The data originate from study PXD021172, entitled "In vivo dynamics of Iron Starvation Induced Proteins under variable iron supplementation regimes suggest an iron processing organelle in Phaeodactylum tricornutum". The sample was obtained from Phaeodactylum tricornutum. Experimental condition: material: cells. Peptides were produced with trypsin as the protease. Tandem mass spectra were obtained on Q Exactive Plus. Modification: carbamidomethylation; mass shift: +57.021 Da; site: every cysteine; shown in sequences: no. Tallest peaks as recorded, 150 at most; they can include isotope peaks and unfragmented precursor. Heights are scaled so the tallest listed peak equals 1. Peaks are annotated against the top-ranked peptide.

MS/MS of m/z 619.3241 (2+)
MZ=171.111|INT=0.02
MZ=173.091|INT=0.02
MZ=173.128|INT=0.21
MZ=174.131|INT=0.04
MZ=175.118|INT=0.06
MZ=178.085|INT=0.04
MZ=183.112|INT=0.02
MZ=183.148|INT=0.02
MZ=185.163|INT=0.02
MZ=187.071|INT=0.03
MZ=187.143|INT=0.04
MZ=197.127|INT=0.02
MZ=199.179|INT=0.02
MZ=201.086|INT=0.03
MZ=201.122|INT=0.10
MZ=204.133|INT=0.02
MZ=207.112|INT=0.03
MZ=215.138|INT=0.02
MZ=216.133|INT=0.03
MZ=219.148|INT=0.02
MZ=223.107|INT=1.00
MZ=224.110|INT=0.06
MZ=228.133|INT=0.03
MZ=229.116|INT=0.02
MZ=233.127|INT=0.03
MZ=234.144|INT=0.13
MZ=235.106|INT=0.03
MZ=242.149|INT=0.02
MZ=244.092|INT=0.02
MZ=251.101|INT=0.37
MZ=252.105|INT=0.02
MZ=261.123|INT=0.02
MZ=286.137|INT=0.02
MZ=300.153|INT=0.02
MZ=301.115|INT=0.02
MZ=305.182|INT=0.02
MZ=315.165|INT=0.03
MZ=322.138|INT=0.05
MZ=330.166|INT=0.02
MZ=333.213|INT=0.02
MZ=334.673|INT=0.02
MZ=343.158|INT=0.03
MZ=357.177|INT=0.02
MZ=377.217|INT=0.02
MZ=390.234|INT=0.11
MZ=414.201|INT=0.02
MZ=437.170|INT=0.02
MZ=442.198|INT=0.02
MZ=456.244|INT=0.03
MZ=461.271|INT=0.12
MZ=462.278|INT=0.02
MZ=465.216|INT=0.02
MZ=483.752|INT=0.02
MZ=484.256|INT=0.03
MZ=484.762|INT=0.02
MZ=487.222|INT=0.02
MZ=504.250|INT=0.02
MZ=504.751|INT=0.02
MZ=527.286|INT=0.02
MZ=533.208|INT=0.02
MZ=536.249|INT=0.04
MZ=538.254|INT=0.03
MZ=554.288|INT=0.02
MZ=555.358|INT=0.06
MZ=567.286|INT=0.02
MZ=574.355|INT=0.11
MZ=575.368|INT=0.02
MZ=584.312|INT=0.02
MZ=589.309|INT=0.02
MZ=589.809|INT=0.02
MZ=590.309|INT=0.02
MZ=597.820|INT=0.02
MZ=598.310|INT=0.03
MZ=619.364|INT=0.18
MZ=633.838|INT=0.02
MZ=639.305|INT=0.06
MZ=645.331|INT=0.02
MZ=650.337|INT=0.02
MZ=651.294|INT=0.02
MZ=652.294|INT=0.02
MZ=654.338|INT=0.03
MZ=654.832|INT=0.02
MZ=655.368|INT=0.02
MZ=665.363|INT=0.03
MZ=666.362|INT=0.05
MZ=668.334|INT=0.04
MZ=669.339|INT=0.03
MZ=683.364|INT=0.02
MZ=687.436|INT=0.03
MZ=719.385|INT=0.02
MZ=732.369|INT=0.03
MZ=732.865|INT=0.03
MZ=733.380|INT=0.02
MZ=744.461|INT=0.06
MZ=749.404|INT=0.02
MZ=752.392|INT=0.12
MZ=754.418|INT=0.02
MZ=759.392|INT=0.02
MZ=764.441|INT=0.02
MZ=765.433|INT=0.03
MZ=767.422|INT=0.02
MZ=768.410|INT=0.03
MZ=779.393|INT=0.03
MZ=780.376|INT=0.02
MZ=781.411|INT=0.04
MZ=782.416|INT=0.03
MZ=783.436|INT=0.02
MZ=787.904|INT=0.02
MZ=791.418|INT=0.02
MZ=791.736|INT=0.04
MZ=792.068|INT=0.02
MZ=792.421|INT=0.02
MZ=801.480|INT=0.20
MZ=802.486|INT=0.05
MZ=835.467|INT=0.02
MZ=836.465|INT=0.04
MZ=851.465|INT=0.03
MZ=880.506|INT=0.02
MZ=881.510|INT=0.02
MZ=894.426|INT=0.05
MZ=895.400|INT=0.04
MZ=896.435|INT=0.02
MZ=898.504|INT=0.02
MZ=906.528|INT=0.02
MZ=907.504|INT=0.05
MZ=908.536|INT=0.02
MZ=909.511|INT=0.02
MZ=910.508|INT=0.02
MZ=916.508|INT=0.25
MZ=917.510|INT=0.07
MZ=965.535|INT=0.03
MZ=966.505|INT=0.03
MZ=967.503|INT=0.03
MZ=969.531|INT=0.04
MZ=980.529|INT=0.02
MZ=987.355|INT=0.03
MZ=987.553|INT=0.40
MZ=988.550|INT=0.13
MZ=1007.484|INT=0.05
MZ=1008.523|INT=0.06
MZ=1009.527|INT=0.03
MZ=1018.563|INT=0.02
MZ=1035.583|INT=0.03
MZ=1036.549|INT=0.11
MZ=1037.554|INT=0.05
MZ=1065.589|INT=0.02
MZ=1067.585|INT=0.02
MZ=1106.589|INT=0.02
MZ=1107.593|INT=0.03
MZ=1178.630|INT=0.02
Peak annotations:
| m/z | ion |
|---|---|
| 234.14 | y2+ |
| 333.21 | y3+ |
| 390.23 | y4+ |
| 461.27 | y5+ |
| 574.36 | y6+ |
| 687.44 | y7+ |
| 744.46 | y8+ |
| 801.48 | y9+ |
| 916.51 | y10+ |
| 987.55 | y11+ |
| 251.10 | b2+ |
| 322.14 | b3+ |
| 437.17 | b4+ |
| 216.13 | y2-H2O+ |
| 898.50 | y10-H2O+ |
| 969.53 | y11-H2O+ |
| 223.11 | a2+ |
| 171.11 | internal GL |
| 187.07 | internal AD |
| 207.11 | internal YA-CO |
| 228.13 | internal GGL |
| 235.11 | internal YA |
| 242.15 | internal LAG |
| 244.09 | internal ADG |
| 301.12 | internal ADGG |
| 315.17 | internal AGVS |
| 343.16 | internal DGGL |
| 224.11 | a2+ isotope |
| 252.11 | b2+ isotope |
| 462.28 | y5+ isotope |
| 802.49 | y9+ isotope |
| 917.51 | y10+ isotope |
| 988.55 | y11+ isotope |
Suggested sequence: SYADGGLLAGVSK [0.99]
Molecular formula: C54H88N14O19; Calculated monoisotopic mass: 1236.6350 Da; Bond coverage: 10 of 12; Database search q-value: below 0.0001; Protein match: Uncharacterized protein (PHATRDRAFT_50051, B7GCR7); Protein positions: 117-129; Taxon: Phaeodactylum tricornutum; Precursor neutral mass: 1236.634 Da; Order not shown by the fragments: S1-Y2, S12-K13